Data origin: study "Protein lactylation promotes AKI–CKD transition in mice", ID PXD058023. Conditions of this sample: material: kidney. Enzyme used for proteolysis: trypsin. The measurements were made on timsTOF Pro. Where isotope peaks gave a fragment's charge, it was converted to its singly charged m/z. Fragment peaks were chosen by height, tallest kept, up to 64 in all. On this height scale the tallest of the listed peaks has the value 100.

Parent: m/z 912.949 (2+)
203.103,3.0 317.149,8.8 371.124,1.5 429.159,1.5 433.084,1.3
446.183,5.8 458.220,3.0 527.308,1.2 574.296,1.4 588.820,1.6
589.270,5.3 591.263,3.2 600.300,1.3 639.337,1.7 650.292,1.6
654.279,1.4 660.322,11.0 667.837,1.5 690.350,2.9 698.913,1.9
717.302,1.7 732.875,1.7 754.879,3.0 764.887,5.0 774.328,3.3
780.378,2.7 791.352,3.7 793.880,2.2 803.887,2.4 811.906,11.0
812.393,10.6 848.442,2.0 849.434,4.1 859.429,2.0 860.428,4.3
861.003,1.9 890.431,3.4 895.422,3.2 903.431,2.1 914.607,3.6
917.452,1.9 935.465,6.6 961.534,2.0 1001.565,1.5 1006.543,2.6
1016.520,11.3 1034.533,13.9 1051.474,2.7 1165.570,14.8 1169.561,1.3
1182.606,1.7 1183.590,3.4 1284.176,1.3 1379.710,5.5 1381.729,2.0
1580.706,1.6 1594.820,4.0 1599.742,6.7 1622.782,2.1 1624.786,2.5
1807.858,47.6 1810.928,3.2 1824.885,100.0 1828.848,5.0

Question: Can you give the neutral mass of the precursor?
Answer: 1823.883 Da, calculated as (m/z − 1.00728) × 2.

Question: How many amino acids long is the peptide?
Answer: Residue count: 15.

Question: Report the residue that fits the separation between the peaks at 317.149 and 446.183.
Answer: The separation is 129.034, consistent with glutamate (E) at residue mass 129.043.

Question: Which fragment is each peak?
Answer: 1824.89: precursor, 1165.57: b(10), 1034.53: b(9), 1016.52: b(9)-H2O, 811.91: b(13)++, 660.32: y(5), 317.15: y(3), 935.47: b(8), 446.18: y(4), 1379.71: b(11), 589.27: internal MK[+86.0368]EN, 860.43: b(14)++, 791.35: y(6), 890.43: y(7), 774.33: y(6)-NH3, 754.88: b(12)++, 203.10: y(2), 690.35: b(11)++, 1006.54: a(9), 1622.78: b(13), 848.44: b(7), 917.45: b(8)-H2O, 1580.71: y(13)-H2O, 429.16: y(4)-NH3, 574.30: internal VMK[+86.0368]E, 527.31: b(4)

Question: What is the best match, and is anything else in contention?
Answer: {"ILYHSSFSVMK[+86.0368]ENPS": "strong, 90%"}

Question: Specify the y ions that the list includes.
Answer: y2, y3, y4, y5, y6 and y7.